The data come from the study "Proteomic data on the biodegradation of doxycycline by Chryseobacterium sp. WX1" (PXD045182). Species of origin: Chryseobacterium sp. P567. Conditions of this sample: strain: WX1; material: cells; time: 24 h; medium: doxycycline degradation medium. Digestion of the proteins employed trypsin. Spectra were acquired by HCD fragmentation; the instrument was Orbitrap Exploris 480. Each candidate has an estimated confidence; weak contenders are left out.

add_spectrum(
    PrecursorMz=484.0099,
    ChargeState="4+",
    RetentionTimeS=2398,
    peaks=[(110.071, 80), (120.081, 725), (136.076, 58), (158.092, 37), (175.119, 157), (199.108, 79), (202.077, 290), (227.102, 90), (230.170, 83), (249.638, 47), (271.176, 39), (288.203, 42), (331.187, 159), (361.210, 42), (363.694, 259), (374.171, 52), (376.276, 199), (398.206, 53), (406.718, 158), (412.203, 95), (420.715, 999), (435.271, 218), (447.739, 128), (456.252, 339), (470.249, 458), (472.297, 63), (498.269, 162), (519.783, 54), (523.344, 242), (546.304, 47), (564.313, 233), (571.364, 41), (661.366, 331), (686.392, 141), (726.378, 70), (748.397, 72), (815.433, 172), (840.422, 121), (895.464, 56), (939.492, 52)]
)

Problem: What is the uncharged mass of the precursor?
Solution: M = (m/z − 1.00728) × 4 = 1932.010 Da.

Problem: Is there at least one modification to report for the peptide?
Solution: Yes, it has a TMT 6/10/11-plex tag on the N-terminus.

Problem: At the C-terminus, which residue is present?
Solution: Arginine (R)

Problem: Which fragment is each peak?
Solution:
110.071	imm H
120.081	imm F
158.092	y1-NH3
175.119	y1
199.108	int. PE-CO
227.102	int. PE
230.170	cleaved tag
249.638	b2++
271.176	y2-NH3
288.203	y2
331.187	y5++
361.210	b1
363.694	b4++
374.171	int. PEF
412.203	b5-NH3++
420.715	b5++
435.271	y3
470.249	b6++
498.269	b2
519.783	b7++
546.304	y4-H2O
564.313	y4
661.366	y5
726.378	b4
748.397	y6
840.422	b5
895.464	y7
939.492	b6

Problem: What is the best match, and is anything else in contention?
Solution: (+229.16)-MHLDNVVFSPEFLR
Probability: 0.99
Other contenders: none found

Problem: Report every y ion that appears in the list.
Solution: y1, y2, y3, y4, y5, y6 and y7.

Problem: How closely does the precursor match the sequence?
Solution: Calculated m/z: 484.0105; error: -1.3 ppm.

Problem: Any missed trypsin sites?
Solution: None were missed.

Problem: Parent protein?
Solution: UDP-glucose 6-dehydrogenase (EU348_16745, A0A411DQY8, Chryseobacterium indologenes), residues 131 to 144.